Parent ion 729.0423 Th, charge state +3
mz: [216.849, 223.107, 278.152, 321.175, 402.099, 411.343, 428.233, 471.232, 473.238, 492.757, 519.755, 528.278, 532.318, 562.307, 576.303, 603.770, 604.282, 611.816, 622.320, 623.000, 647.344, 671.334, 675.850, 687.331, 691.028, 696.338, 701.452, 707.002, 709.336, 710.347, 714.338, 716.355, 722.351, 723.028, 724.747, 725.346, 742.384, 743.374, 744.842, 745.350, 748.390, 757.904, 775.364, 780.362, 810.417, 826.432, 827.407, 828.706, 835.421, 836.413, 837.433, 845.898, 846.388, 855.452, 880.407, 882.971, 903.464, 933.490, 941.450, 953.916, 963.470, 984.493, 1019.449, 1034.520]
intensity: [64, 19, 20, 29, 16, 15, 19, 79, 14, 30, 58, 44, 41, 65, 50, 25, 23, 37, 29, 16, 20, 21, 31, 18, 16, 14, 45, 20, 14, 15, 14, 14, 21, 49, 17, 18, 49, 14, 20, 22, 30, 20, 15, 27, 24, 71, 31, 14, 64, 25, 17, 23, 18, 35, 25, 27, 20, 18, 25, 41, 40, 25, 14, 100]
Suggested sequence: N[Deamidated]GFTLHRNPIAQSTDGARTK (confidence 0.95)
Molecular formula: C92H149N31O31 | Monoisotopic mass: 2184.1036 Da | Precursor mass error: +0.7 ppm | Matched intensity: 44% | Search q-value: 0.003 | Measured neutral mass: 2184.105 Da
Marked peaks: b8++ = 471.232 | y9-H2O++ = 473.238 | b9++ = 519.755 | y5 = 532.318 | b10++ = 576.303 | b11++ = 611.816 | y6 = 647.344 | y13-NH3++ = 671.334 | b12++ = 675.850 | b13-H2O++ = 710.347 | precursor-H2O+++ = 723.028 | y7 = 748.390 | y14++ = 757.904 | y15++ = 826.432 | b7 = 827.407 | y8 = 835.421 | y16++ = 882.971 | y17++ = 933.490 | b8 = 941.450 | y9 = 963.470 | y10 = 1034.520

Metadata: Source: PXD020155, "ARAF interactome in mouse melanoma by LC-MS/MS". Taxonomy: Mus musculus. Sample conditions: strain: NRAS-mutated mouse melanoma cells; material: cultured melanoma cells; medium: HAM F-12 with 10% fetal bovine serum; extract: anti-ARAF immunoprecipitation, on-bead tryptic digest. Digestion enzyme: trypsin. Peptides were fragmented with HCD and the spectra were recorded on Q Exactive HF-X.